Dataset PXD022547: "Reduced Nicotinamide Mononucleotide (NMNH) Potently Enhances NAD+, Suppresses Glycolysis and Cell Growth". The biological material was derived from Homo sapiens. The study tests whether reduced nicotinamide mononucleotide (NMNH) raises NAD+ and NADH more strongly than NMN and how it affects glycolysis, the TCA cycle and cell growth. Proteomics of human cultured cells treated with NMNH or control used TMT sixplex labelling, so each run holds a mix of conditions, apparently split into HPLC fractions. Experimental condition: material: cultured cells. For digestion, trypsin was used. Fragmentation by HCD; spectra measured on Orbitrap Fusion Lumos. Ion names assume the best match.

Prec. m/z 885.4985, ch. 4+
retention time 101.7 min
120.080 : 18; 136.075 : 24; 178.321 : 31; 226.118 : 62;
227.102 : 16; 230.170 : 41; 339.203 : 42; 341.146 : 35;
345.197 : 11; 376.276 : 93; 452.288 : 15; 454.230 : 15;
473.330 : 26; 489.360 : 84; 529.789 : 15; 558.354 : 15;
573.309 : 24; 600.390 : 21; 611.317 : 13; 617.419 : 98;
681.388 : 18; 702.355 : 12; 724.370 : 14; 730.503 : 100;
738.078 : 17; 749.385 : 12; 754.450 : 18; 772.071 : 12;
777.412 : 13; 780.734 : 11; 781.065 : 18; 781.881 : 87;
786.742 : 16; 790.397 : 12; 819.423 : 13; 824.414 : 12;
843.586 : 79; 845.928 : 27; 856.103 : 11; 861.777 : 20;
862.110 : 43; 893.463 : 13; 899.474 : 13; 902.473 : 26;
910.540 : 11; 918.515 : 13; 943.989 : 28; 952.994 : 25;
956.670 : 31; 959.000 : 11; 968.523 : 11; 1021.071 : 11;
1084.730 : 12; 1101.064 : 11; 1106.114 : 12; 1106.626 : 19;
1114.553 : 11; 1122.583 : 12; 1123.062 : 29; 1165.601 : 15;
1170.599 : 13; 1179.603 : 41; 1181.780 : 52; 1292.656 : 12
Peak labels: y1 +K[TMT6plex] (376.276), y2 +L (489.360), y3 +Q (617.419), y4 +L (730.503), y5 +L (843.586), y6 +I (956.670), y7 +Q (1084.730), y8 +P (1181.780), b12^2 (845.928), b13^2 +I (902.473), b14^2 +T (952.994), b17^2 +PEN (1123.062), b18^2 +L (1179.603), b18^3 (786.742), b20^3 +PQ (861.777), b21^3 +I (899.474), y3-NH3 (600.390), b13-H2O^2 (893.463), b14-H2O^2 (943.989), b17-NH3^2 (1114.553), b18-H2O^2 (1170.599), int(PQ) (226.118), int(PE) (227.102), int(LPQ) (339.203), int(PEN) (341.146), int(LPQI) (452.288), int(PENL) (454.230), imm Y (136.075), cleaved tag (230.170), b20^3 13C (862.110)
Possible sequences:
#1 DLDELSRYPEDK[TMT6plex]ITPENLPQILLQLK[TMT6plex] (confidence 0.90)
Mods: a TMT 6/10/11-plex tag on K12 and a TMT 6/10/11-plex tag on K26
Mass error: -1.4 ppm
Matched intensity: 66%
Bond coverage: 12 of 25